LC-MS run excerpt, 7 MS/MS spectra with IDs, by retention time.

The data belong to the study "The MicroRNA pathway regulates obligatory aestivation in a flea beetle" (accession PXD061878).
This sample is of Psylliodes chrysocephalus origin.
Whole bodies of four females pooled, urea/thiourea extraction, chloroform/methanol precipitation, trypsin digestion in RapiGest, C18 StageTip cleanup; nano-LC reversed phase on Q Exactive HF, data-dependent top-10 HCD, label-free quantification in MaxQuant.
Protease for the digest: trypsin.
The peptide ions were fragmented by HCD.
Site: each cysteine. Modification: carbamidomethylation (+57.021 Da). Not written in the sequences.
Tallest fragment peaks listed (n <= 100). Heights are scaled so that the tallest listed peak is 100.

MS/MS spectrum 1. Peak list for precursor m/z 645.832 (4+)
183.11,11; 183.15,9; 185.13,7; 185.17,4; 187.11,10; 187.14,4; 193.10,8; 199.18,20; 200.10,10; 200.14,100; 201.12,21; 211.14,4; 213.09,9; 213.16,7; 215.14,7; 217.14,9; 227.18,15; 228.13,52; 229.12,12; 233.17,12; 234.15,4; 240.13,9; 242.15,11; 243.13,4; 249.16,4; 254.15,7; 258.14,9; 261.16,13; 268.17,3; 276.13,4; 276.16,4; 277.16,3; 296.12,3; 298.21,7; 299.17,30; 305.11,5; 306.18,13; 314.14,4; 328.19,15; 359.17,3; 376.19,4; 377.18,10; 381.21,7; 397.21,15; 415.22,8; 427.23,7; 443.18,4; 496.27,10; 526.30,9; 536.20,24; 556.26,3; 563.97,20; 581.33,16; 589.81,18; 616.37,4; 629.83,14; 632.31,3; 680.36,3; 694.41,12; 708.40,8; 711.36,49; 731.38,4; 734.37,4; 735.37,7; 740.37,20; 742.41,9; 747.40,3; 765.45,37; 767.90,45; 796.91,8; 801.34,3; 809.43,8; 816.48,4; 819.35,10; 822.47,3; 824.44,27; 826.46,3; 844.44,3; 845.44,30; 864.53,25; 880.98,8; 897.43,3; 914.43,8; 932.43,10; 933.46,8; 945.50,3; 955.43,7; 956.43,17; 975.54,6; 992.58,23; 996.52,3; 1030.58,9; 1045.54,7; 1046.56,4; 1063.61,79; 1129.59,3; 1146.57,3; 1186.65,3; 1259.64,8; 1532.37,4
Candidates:
#1 AGFTPDTELLLYEEIRPNMIEK picked at isotope +1 (high)
Modifications: none
Backbone bonds with an ion: 11 of 21
Assignments: y2-H2O 258.14; b3 276.13; y2 276.16; b4-H2O 359.17; b4 377.18; y10++ 629.83; y11++ 711.36; y6 731.38; y12++ 767.90; b8-H2O 801.34; b8 819.35; y13++ 824.44; y14++ 880.98; b9-H2O 914.43; b9 932.43; y15++ 945.50; y9 1129.59

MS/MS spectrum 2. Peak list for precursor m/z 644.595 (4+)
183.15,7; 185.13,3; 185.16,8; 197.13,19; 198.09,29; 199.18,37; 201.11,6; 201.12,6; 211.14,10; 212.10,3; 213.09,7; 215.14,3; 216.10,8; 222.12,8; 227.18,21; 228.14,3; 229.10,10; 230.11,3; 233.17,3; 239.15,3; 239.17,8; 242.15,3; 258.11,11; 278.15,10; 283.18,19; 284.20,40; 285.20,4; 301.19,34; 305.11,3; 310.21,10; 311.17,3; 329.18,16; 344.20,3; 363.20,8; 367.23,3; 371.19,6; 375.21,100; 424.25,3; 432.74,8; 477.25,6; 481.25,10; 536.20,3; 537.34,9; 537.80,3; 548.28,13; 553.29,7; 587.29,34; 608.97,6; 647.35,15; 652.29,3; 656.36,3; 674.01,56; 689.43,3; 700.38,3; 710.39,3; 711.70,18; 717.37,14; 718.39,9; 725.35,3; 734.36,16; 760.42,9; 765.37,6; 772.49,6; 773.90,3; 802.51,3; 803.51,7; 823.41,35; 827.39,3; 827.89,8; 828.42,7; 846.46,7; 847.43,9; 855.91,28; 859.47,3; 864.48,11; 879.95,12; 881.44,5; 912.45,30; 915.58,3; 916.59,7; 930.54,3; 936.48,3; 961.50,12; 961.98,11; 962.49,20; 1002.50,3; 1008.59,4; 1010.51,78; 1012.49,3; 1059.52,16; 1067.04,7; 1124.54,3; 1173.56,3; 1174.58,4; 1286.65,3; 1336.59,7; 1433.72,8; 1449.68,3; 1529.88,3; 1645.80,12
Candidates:
#1 GTGIILPVLGWHRDPDLFPDPMK picked at isotope +1 (high)
Modifications: none
Backbone bonds with an ion: 14 of 22
Assignments: LP-CO internal 183.15; PV internal 197.13; b3-H2O 198.09; II-CO internal 199.18; PM-CO internal 201.11; LP internal 211.14; DP internal 213.09; b3 216.10; II internal 227.18; PM internal 229.10; y2 278.15; GII internal 284.20; a4 301.19; LPV internal 310.21; b4-H2O 311.17; b4 329.18; PVLG internal 367.23; y3 375.21; b5-H2O 424.25; b6-H2O 537.34; y5 587.29; y17+++ 674.01; y18+++ 711.70; y12-H2O++ 725.35; y6 734.36; y13++ 827.39; y13++ isotope 827.89; y7 847.43; y14++ 855.91; b16++ 864.48; y15++ 912.45; y16++ 961.98; y16++ isotope 962.49; y17++ 1010.51; y9 1059.52; y18++ 1067.04; y12-H2O 1449.68

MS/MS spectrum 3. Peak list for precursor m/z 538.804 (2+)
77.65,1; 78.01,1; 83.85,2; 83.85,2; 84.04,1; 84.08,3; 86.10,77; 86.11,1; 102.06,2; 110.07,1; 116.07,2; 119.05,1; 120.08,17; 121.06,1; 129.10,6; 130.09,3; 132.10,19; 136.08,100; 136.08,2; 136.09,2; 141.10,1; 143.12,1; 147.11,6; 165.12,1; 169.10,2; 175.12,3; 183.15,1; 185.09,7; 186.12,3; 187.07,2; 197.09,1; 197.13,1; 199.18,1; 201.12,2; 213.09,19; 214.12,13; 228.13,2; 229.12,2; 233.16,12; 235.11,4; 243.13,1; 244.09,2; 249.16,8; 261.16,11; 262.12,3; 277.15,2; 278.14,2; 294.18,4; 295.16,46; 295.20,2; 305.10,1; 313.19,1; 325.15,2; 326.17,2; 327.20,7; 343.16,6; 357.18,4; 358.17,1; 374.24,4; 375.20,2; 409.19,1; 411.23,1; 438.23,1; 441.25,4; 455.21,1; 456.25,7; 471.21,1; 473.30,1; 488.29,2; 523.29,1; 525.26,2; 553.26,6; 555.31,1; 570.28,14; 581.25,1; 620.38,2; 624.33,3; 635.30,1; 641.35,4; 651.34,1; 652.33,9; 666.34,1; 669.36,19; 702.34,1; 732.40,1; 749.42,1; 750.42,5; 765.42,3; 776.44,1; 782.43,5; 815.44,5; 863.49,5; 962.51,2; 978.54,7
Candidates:
#1 VNIENVIYL (high)
Modifications: none
Backbone bonds with an ion: 7 of 8
Assignments: E-H2O immonium 84.04; L/I immonium 86.10; E immonium 102.06; y1 132.10; Y immonium 136.08; a2 186.12; b2-NH3 197.09; b2 214.12; NI internal 228.13; IE internal 243.13; EN internal 244.09; y2-H2O 277.15; y2 295.16; ENV-H2O internal 325.15; b3 327.20; ENV internal 343.16; NIE internal 357.18; b4-H2O 438.23; b4 456.25; b5-NH3 553.26; b5 570.28; b6-H2O 651.34; b6-NH3 652.33; b6 669.36; y6-H2O 732.40; b7-NH3 765.42; b7 782.43; y7 863.49

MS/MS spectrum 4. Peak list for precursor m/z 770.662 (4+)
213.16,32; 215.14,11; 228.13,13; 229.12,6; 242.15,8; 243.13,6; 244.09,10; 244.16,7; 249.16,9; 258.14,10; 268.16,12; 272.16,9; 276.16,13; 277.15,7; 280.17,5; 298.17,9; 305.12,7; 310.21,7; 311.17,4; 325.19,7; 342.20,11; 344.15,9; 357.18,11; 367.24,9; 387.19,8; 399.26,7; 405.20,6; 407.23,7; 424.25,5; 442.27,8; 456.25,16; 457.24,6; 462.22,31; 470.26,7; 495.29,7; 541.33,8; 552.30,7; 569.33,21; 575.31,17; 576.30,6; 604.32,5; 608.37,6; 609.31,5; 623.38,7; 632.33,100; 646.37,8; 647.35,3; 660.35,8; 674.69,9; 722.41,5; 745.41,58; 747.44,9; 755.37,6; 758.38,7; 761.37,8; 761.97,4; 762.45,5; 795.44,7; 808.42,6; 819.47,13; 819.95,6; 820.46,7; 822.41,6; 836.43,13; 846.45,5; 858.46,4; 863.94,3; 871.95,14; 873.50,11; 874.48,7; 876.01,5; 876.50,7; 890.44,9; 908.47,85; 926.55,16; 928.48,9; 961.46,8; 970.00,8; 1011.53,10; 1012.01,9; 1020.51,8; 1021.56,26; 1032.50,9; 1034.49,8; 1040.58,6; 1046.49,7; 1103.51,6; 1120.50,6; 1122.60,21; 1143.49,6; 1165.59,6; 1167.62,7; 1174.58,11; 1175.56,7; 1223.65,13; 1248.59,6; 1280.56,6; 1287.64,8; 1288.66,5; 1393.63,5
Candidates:
#1 VLENIGEDSYKPGIVGALTTLYLGIGEEK picked at isotope +1 (high)
Modifications: none
Backbone bonds with an ion: 16 of 28
Assignments: b2 213.16; LT internal 215.14; NI internal 228.13; GAL internal 242.15; LE internal 243.13; EN internal 244.09; LY-CO internal 249.16; y2-H2O 258.14; PGI internal 268.16; y2 276.16; LY internal 277.15; b3 342.20; LEN internal 357.18; PGIV internal 367.24; y3-H2O 387.19; y3 405.20; PGIVG internal 424.25; b4 456.25; y4 462.22; PGIVGA internal 495.29; a5 541.33; b5 569.33; y5 575.31; y6 632.33; y7 745.41; b16++ 836.43; b17++ 871.95; y8 908.47; y9 1021.56; y10 1122.60; b22++ 1167.62; y11 1223.65

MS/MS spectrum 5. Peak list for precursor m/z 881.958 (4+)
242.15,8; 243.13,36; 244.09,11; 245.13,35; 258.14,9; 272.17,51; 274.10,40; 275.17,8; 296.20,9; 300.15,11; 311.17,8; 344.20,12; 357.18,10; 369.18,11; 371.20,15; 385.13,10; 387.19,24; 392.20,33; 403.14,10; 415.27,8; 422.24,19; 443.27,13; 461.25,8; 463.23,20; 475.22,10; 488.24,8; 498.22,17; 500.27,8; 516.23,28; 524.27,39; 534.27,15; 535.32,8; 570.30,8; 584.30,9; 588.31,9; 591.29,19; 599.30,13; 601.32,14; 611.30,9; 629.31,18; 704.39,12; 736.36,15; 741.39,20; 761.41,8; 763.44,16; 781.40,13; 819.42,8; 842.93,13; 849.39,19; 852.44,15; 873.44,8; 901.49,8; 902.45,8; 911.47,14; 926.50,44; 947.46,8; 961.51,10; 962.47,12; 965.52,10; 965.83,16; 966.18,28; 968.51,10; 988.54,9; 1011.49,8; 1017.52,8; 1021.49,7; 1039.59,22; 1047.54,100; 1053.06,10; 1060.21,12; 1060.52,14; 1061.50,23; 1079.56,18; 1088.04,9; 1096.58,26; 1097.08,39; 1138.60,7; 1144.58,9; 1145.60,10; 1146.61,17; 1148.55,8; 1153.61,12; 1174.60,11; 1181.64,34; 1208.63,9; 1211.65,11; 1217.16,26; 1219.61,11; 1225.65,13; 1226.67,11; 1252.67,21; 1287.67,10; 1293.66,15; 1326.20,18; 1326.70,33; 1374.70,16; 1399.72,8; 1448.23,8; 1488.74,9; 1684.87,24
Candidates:
#1 LESGELPFFAAGISAVIHPVNPMVPTIHFNYR picked at isotope +1 (high)
Modifications: none
Backbone bonds with an ion: 22 of 31
Assignments: AGI internal 242.15; b2 243.13; GIS internal 258.14; ESG internal 274.10; y4++ 300.15; PVN internal 311.17; b4-H2O 369.18; b4 387.19; PFF internal 392.20; ESGE internal 403.14; PFFA internal 463.23; a5 488.24; b5-H2O 498.22; b5 516.23; y8++ 524.27; PFFAA internal 534.27; PFFAAG internal 591.29; y4 599.30; a6 601.32; b6-H2O 611.30; b6 629.31; y5 736.36; y14++ 842.93; b8 873.44; y15-H2O++ 902.45; y15++ 911.47; y26+++ 965.83; y17++ 1017.52; y8 1047.54; y18++ 1053.06; y19++ 1096.58; y19++ isotope 1097.08; b11-H2O 1144.58; y9 1146.61; y21++ 1181.64; y22-NH3++ 1208.63; y22++ 1217.16; b12 1219.61; y23++ 1252.67; b25++ 1287.67; y24++ 1326.20; y24++ isotope 1326.70; y11 1374.70; y25++ 1399.72; y26++ 1448.23; y12 1488.74; y14 1684.87

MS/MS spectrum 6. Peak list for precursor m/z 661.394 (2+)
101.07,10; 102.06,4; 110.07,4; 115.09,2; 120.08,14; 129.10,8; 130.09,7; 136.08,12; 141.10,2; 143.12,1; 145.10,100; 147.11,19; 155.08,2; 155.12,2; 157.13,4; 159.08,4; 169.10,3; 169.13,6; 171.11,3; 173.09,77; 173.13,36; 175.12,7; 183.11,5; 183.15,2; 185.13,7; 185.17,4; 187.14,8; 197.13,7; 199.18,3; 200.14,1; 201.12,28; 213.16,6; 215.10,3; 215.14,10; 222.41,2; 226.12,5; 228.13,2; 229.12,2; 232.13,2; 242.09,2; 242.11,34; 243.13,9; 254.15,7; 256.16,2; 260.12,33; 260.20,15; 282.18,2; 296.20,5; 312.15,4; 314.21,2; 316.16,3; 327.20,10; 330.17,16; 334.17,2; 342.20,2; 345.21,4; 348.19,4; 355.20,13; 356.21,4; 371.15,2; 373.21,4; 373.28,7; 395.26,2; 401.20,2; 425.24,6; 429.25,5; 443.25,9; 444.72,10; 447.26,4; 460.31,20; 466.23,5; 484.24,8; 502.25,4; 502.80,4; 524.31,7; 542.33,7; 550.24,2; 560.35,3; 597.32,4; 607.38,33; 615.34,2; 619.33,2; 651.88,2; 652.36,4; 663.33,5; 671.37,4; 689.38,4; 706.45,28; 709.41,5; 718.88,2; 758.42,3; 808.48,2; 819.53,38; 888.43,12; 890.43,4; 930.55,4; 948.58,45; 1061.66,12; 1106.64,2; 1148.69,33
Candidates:
#1 TASLELVFSLLK picked at isotope +1 (high)
Modifications: none
Backbone bonds with an ion: 10 of 11
Assignments: E immonium 102.06; F immonium 120.08; y1-H2O 129.10; y1-NH3 130.09; a2 145.10; y1 147.11; b2-H2O 155.08; AS internal 159.08; b2 173.09; SL-CO internal 173.13; SL-H2O internal 183.11; LV-CO internal 185.17; SL internal 201.12; LV internal 213.16; LE-CO internal 215.14; a3 232.13; b3-H2O 242.11; LE internal 243.13; b3 260.12; y2 260.20; SLL-H2O internal 296.20; SLE-H2O internal 312.15; SLL internal 314.21; VFS-H2O internal 316.16; SLE internal 330.17; VFS internal 334.17; ELV internal 342.20; a4 345.21; FSL internal 348.19; b4-H2O 355.20; b4 373.21; y3 373.28; ASLE internal 401.20; SLEL internal 443.25; LVFS internal 447.26; y4 460.31; b5-H2O 484.24; b5 502.25; b6-H2O 597.32; y5 607.38; precursor-H2O++ 651.88; y6 706.45; y7 819.53; y8 948.58; y9 1061.66; y10 1148.69

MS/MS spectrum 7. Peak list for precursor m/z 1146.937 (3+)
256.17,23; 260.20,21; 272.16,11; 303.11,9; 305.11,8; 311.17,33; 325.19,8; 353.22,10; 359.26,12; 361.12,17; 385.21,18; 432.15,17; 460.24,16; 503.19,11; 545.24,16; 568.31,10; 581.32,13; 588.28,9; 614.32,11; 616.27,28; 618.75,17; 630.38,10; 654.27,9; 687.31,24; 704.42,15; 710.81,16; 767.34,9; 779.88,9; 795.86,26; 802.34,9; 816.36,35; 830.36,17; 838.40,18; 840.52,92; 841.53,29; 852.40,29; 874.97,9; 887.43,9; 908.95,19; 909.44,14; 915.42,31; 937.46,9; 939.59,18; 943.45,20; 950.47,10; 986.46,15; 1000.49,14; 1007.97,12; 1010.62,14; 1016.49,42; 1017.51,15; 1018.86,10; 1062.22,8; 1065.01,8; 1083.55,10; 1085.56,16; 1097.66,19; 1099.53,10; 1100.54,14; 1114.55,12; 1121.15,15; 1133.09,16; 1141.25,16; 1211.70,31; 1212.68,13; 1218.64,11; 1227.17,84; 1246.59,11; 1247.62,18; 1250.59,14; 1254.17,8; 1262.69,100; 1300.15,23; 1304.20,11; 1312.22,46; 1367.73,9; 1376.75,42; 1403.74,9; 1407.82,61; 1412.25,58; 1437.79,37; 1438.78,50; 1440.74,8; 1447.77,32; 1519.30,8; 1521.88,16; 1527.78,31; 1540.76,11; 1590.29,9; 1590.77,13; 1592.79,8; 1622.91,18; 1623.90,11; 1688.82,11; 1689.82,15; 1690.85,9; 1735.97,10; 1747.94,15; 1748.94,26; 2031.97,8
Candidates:
#1 ALAECAAEVAPDALIGIITNPVNSAVPIAAEVLK plus a potassium ion in place of a proton (+37.956 Da), site not determined (fairly high)
Assignments: b3 256.17; y2 260.20; CAA internal 303.11; NPV internal 311.17; PIAA internal 353.22; y3 359.26; AEC internal 361.12; b4 385.21; AECA internal 432.15; b5 545.24; PVNSAV internal 568.31; PIAAEV internal 581.32; a6 588.28; b6 616.27; y6 630.38; b7 687.31; y14++ 704.42; b8 816.36; y8 840.52; a9 887.43; b9 915.42; y9 939.59; b10 986.46; y10 1010.62; y32+++ 1085.56; y11 1097.66; precursor-NH3+++ 1141.25; y12 1211.70; y24-NH3++ 1218.64; y24++ 1227.17; y25-NH3++ 1254.17; y25++ 1262.69; y26++ 1312.22; y27-H2O++ 1367.73; y27++ 1376.75; y28-NH3++ 1403.74; y14 1407.82; y28++ 1412.25; y29-H2O++ 1438.78; y29++ 1447.77; y30-NH3++ 1519.30; y15 1521.88; y30++ 1527.78; y16 1622.91; y17 1735.97; b20 2031.97